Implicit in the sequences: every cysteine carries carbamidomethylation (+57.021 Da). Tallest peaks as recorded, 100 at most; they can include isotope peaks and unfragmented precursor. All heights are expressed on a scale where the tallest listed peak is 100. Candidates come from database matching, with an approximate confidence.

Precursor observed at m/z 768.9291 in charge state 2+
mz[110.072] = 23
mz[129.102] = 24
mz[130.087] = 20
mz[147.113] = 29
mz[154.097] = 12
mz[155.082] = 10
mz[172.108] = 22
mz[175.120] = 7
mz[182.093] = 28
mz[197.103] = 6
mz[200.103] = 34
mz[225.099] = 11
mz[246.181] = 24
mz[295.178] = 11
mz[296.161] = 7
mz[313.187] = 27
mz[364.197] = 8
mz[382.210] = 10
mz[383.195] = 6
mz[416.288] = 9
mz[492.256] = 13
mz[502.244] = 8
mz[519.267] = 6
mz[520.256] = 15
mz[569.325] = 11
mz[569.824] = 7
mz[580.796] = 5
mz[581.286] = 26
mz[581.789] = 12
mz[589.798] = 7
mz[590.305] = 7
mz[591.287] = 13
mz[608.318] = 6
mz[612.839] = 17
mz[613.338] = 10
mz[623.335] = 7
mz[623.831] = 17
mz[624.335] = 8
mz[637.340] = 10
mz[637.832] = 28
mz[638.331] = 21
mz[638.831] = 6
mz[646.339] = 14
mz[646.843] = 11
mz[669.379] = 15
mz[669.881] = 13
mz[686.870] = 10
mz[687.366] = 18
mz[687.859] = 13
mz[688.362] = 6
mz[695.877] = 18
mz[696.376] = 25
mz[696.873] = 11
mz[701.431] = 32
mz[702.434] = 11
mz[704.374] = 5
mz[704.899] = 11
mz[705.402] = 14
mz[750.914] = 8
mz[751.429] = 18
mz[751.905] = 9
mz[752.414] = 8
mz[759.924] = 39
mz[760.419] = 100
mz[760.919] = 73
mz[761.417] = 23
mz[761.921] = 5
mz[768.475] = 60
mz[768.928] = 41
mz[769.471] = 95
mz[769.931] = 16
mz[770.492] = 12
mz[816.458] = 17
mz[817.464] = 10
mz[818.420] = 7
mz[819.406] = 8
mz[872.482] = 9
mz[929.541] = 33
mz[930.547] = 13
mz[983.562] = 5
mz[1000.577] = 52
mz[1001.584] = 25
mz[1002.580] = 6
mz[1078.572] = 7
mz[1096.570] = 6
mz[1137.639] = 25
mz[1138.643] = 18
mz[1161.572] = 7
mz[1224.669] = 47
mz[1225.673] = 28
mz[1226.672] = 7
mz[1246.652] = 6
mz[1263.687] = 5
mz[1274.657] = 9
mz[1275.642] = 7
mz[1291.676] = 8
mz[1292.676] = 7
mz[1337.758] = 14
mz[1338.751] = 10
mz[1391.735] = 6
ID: QAISHAIDREGIVK (prob. 0.99)
Mods: none; Chemical formula: C66H113N21O21; Monoisotopic mass: 1535.8420 Da; Share of listed intensity explained: 78%; Bond coverage: 12 of 13; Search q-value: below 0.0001; Observed mass: 1535.844 Da
Fragment ions: p-NH3^2 (760.419); p-NH3^2 M+1 (760.919); y9 (1000.577); y11 (1224.669); p^2 (768.928); p-H2O^2 (759.924); b2 (200.103); y8 (929.541); y6 (701.431); y1 (147.113); b12-NH3^2 (637.832); y11 M+1 (1225.673); b2-H2O (182.093); b3 (313.187); b11-NH3^2 (581.286); y10 (1137.639); y9 M+1 (1001.584); b13^2 M+1 (696.376); y2 (246.181); y1-H2O (129.102); p-NH3^2 M+2 (761.417); H immonium (110.072); a2 (172.108); b12-NH3^2 M+1 (638.331); y1-NH3 (130.087); b13-NH3^2 (687.366); y10 M+1 (1138.643); b13^2 (695.877); y11^2 (612.839); y7 (816.458); b5-NH3 (520.256); y12^2 (669.379); y12 (1337.758); y13^2 M+1 (705.402); b12^2 (646.339); y8 M+1 (930.547); b6-NH3 (591.287); y12^2 M+1 (669.881); b11-NH3^2 M+1 (581.789); y10^2 (569.325); b12^2 M+1 (646.843); internal SH (225.099); y13^2 (704.899); b3-H2O (295.178); b13^2 M+2 (696.873); y6 M+1 (702.434); b12-H2O^2 (637.340); y12 M+1 (1338.751); b4-H2O (382.210); y11^2 M+1 (613.338); b13-H2O^2 (686.870); y7 M+1 (817.464); b12-NH3 (1274.657); y4 (416.288); b8-NH3 (819.406); b12 (1291.676); b11^2 (589.798); b3-NH3 (296.161); y10^2 M+1 (569.824); b8-H2O (818.420); y11 M+2 (1226.672); b11^2 M+1 (590.305); b11-NH3 (1161.572); b12 M+1 (1292.676); b6 (608.318); internal SH-CO (197.103); b12-NH3^2 M+2 (638.831); b5-H2O (519.267); y9 M+2 (1002.580); b4-NH3 (383.195); y9-NH3 (983.562); a12 (1263.687); p-NH3^2 M+3 (761.921); b7-NH3 (704.374); b11-H2O^2 (580.796)

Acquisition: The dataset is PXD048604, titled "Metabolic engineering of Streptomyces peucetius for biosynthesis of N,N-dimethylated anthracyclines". The material is from Streptomyces peucetius subsp. caesius. Proteins were proteolysed with trypsin. Spectra were acquired by HCD fragmentation; the instrument was Q Exactive HF.